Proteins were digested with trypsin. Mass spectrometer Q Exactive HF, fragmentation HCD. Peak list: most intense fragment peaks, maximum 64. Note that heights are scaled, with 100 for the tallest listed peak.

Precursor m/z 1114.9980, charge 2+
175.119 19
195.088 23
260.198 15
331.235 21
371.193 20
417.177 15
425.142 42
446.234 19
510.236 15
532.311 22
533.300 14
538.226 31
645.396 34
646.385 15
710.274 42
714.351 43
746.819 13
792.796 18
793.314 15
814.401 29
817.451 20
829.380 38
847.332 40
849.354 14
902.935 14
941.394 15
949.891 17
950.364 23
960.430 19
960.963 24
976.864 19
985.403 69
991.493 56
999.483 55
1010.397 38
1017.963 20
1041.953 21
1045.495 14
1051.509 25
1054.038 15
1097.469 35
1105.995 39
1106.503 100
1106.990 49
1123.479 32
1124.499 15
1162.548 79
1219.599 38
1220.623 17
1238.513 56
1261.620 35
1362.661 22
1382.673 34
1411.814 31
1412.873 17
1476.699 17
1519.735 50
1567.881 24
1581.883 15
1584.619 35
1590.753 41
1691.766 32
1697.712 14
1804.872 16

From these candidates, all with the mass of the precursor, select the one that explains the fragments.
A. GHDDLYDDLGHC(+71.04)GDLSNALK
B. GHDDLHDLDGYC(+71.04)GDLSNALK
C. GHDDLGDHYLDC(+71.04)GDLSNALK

C; GHDDLGDHYLDC(+71.04)GDLSNALK.

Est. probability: 90%
Peaks accounted for: 1106.503 y10 | 985.403 b18++ | 1238.513 b11 | 991.493 y9 | 1519.735 y13 | 710.274 b7 | 425.142 b4 | 847.332 b8 | 1105.995 prec-H2O++ | 1010.397 b9 | 1219.599 y11 | 1584.619 b14 | 645.396 y6 | 1382.673 y12 | 1123.479 b10 | 1691.766 y15 | 538.226 b5 | 195.088 b2 | 532.311 y5 | 331.235 y3 | 1041.953 b19++ | 817.451 y8 | 1017.963 y18++ | 960.430 y17++ | 792.796 b14++ | 949.891 b17++ | 1804.872 y16 | 260.198 y2 | 510.236 a5 | 849.354 b15++ | 1697.712 b15 | 902.935 y16++